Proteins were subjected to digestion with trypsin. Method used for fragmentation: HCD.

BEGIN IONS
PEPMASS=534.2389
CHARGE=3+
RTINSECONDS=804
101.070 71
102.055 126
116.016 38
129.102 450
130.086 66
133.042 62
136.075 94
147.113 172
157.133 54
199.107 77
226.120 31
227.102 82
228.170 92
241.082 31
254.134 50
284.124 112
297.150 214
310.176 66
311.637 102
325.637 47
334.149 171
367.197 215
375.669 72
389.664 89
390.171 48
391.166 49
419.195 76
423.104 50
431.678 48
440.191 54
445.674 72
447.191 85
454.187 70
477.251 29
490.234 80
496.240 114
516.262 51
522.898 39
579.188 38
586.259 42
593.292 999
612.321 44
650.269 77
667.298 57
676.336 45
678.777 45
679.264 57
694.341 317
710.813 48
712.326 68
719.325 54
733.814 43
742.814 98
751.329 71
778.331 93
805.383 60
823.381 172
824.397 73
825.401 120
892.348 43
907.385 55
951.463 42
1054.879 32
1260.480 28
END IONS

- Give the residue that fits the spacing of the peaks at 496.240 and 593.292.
  Gap of 97.052 observed, consistent with residue mass 97.053 for proline (P).

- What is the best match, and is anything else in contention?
  VKM(+15.99)DC(+57.02)QETPEGYK
How sure: 99%

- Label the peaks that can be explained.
  immonium Q 101.070 | immonium E 102.055 | y1-H2O 129.102 | y1-NH3 130.086 | immonium C(cam) 133.042 | immonium Y 136.075 | y1 147.113 | internal-TP 199.107 | internal-PE 227.102 | b2 228.170 | internal-PEG 284.124 | y5^2+ 297.150 | y2 310.176 | b5^2+ 325.637 | y3 367.197 | b6^2+ 389.664 | internal-KM(+15.99)D 391.166 | b7-NH3^2+ 445.674 | internal-PEGY 447.191 | b7^2+ 454.187 | b4 490.234 | y4 496.240 | y5 593.292 | b5 650.269 | y6-H2O 676.336 | y6 694.341 | y12-NH3^2+ 742.814 | b6 778.331 | y7 823.381

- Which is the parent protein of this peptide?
  Filamin-B (FLNB, O75369), residues 2427 to 2439.

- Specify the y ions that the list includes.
  y1, y2, y3, y4, y5, y6 and y7.